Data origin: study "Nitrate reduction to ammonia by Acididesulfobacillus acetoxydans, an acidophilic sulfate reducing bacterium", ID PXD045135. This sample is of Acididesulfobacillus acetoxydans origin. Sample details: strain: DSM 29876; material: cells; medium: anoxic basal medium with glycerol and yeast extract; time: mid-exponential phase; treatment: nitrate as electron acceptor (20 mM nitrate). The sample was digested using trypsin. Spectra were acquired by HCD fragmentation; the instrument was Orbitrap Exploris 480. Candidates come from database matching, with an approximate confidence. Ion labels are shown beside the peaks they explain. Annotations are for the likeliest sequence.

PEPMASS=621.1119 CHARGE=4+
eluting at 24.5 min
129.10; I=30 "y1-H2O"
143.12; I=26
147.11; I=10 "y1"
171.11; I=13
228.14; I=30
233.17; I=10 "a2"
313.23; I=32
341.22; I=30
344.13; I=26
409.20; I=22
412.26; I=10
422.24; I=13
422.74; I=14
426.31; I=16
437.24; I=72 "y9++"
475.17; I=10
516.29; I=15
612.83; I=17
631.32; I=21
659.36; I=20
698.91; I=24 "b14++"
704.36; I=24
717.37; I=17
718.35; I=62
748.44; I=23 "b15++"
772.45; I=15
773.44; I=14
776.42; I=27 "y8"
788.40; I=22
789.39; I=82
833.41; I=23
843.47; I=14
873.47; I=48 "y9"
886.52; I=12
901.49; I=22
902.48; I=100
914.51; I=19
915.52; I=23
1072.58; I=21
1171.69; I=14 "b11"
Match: IFGVKDKANVVPAGVIPPTSSSGIK
Confidence: 90%
Bond coverage: 6 of 24
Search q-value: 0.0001
Protein match: Iron-sulfur cluster carrier protein (DEACI_1800, A0A8S0XWN6)
Species: Acididesulfobacillus acetoxydans
Order taken from the database: I1-V11, P12-G14, P18-I24
Likely co-fragmented peptide: GIGILASNGGNIR, 2+, precursor 621.36. Ions: b2 171.11, b3 228.14, b4 341.22, y5 516.29, y7 717.37, y8 788.40, y9 901.49